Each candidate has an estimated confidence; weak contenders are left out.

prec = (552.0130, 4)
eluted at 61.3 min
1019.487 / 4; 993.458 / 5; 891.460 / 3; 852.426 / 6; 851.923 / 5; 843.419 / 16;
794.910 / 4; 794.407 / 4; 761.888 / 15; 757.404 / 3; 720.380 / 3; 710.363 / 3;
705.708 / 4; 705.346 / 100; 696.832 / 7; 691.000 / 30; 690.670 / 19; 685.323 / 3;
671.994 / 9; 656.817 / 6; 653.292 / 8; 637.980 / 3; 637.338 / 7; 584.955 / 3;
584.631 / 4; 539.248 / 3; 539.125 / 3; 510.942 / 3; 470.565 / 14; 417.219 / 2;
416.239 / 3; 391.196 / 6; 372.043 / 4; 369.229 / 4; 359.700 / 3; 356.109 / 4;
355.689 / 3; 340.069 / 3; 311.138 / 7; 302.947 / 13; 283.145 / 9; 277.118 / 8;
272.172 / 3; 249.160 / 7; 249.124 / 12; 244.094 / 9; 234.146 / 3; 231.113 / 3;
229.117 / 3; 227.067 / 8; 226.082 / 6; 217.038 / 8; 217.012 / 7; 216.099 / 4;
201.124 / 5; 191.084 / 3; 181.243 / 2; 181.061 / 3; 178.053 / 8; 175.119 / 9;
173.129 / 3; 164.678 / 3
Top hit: DQEFYIPYRPKDFDSER
Assignment confidence: firm
Mods: none
Calculated monoisotopic mass: 2204.0174 Da
Mass error: +2.5 ppm
Bond coverage: 9 of 16
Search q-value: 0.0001
Protein's organism: Homo sapiens
Measured neutral mass: 2204.023 Da
Assignments: 175.119 (y1) | 216.099 (a2) | 226.082 (b2-H2O) | 227.067 (b2-NH3) | 244.094 (b2) | 249.124 (int(EF-CO)) | 277.118 (int(EF)) | 283.145 (int(FY-CO)) | 311.138 (int(FY)) | 356.109 (b3-NH3) | 391.196 (y3) | 470.565 (y11^3) | 653.292 (y5) | 656.817 (y10^2) | 696.832 (y11-NH3^2) | 705.346 (y11^2) | 710.363 (b11-H2O^2) | 757.404 (int(PYRPKD)) | 761.888 (y12^2) | 843.419 (y13^2) | 993.458 (y8)

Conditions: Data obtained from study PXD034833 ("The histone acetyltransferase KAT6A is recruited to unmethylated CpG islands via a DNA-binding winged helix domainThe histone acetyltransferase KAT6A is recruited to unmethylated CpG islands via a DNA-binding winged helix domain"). This one is from Homo sapiens. Experimental condition: strain: HEK293; material: cells; extract: FLAG immunoprecipitation. Digested with trypsin. Recorded with HCD fragmentation (instrument: Q Exactive HF).